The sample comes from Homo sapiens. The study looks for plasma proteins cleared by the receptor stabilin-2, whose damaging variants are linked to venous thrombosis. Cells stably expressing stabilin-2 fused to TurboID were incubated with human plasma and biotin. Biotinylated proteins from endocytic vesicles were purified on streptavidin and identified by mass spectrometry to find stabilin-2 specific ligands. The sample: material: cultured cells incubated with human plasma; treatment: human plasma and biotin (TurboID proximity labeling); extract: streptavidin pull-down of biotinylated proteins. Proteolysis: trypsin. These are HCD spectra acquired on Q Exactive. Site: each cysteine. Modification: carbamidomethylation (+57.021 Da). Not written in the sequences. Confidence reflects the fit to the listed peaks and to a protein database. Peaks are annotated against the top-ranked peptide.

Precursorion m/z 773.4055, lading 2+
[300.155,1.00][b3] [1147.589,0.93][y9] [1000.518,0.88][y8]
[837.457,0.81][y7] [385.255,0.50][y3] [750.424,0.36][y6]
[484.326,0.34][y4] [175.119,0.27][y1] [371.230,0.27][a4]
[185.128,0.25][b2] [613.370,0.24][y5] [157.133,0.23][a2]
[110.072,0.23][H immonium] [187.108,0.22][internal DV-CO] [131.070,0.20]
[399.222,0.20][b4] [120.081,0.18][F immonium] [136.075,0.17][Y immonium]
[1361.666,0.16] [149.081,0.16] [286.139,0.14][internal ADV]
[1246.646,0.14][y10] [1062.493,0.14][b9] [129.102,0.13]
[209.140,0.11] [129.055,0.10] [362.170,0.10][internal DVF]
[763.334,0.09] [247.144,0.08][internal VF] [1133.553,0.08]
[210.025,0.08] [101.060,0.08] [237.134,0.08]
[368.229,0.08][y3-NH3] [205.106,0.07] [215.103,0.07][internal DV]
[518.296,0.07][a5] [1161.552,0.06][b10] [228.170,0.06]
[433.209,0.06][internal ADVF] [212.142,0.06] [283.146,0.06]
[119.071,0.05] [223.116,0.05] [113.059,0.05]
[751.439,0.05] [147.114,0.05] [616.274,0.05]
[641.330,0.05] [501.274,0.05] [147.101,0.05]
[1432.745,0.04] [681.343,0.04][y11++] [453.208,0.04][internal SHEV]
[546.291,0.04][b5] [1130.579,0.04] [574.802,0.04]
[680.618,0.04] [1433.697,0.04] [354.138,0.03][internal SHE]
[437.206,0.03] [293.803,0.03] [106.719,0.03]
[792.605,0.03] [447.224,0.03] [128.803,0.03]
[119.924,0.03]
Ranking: {"LADVFYSHEVPLR": "99%"}
Chemical formula: C72H108N18O20; Theoretical neutral mass: 1544.7987 Da; Precursor error: -1.5 ppm; Intensity explained: 77%; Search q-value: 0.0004